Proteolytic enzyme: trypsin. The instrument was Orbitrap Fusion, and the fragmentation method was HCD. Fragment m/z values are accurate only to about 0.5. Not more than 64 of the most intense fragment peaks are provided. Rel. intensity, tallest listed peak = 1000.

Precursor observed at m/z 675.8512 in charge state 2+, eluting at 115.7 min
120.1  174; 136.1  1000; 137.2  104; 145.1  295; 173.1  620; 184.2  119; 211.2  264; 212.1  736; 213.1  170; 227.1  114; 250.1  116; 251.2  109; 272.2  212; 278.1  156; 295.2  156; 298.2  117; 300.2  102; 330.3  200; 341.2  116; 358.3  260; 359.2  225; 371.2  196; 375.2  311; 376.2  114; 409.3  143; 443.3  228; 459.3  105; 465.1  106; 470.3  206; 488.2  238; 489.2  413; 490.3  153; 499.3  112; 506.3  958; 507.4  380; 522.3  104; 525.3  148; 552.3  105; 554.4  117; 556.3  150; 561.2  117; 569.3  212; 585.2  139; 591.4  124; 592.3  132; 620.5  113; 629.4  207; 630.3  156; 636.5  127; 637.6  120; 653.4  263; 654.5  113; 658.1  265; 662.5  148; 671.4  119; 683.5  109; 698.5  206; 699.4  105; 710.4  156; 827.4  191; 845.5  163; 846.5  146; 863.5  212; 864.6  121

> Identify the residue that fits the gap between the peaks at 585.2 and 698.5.
The match is leucine or isoleucine (L/I): gap 113.3, residue mass 113.1.

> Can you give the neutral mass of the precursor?
1349.688 Da = 2 × (m/z − 1.00728).

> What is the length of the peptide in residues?
Peptide length = 12 residues.

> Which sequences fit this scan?
TAVSEPLFPNYL
Certainty: 99%

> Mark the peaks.
imm F 120.1
imm Y 136.1
a2 145.1
b2 173.1
b3 272.2
y2 295.2
b4-H2O 341.2
b4 359.2
y3 409.3
b5-H2O 470.3
b5 488.2
y4-NH3 489.2
y4-NH3 13C 490.3
y4 506.3
y4 13C 507.4
b6 585.2
y5 653.4
y5 13C 654.5
b7 698.5
b7 13C 699.4
b8-H2O 827.4
b8 845.5
y7 863.5
y7 13C 864.6

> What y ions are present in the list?
y2, y3, y4, y5 and y7.

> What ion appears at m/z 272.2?
That peak, m/z 272.2, is b3: the first 3 residues (TAV), charge 1+.